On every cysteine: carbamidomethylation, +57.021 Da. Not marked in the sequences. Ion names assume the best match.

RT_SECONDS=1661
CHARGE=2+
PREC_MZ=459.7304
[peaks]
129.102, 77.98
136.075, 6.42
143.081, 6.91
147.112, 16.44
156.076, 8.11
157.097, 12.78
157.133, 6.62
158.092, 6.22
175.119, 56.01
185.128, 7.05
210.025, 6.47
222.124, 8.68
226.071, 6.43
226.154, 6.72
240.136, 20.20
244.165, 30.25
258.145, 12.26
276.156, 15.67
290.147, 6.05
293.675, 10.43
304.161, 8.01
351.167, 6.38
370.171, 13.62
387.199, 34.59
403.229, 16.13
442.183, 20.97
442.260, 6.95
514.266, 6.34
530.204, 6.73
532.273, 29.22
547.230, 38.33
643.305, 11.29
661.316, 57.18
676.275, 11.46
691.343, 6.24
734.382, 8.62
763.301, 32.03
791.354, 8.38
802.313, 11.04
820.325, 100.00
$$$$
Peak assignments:
175.119	y1 +R
290.147	y2 +D
403.229	y3 +L
532.273	y4 +E
661.316	y5 +E
258.145	b2 +EK
158.092	y1-NH3
514.266	y4-H2O
643.305	y5-H2O
240.136	b2-H2O
Ranking:
1. EKEELDR (90%)
Mods: none; Error: +0.9 ppm; Intensity explained: 29%; Measured neutral mass: 917.446 Da; Residues the ladder does not order: E1-K2
Probably mixed in: VGSECPDR (2+, m/z 460.20): b2 157.097, y3 387.199, y4 547.230, y5 676.275, y6 763.301, y7 820.325

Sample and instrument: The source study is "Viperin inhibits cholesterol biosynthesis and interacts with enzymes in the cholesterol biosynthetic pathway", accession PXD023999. The material is from Homo sapiens. The sample: strain: HEK293T; material: cells; genotype: 3x-FLAG-viperin overexpression; treatment: anti-FLAG pull-down; extract: anti-FLAG immunoprecipitation. The peptides come from proteins digested with trypsin. Instrument: Orbitrap Fusion; fragmentation: HCD.